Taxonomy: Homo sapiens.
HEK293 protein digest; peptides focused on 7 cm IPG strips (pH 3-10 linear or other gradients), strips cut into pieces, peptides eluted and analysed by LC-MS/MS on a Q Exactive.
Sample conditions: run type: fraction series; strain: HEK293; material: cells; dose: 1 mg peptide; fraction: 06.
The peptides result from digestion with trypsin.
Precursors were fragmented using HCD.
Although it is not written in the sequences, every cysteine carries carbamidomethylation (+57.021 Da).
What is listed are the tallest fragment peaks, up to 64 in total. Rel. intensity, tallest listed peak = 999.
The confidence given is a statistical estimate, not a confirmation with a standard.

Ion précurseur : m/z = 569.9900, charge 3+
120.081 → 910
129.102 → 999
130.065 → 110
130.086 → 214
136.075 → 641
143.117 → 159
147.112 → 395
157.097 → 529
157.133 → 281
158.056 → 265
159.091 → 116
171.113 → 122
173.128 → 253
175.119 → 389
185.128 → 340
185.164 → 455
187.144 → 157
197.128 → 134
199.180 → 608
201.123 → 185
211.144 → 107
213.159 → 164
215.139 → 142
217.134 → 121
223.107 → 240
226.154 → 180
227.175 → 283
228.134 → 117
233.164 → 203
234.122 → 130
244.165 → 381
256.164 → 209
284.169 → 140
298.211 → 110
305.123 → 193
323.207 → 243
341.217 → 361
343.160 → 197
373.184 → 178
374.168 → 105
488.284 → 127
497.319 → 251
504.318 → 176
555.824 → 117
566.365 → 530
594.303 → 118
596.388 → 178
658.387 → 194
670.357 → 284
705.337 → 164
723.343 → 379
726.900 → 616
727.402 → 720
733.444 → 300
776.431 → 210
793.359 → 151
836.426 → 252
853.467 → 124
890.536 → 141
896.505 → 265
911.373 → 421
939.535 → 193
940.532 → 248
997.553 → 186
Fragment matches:
y1: 147.112
y2: 244.165
y3: 341.217
y3++: 171.113
y4: 497.319
y5: 596.388
y6: 733.444
y7: 896.505
y8: 997.553
y9++: 555.824
y11++: 670.357
y12++: 726.900
y13++: 776.431
b1: 157.097
b2: 256.164
y1-NH3: 130.086
y2-H2O: 226.154
y3-H2O: 323.207
a1: 129.102
internal IND: 343.160
imm Y: 136.075
y12++ iso1: 727.402
Suggested sequence: (carb)-LVINDLTYHVRPPK (99%)
Theoretical neutral mass: 1706.9468 Da
Cleavages seen: 12 of 13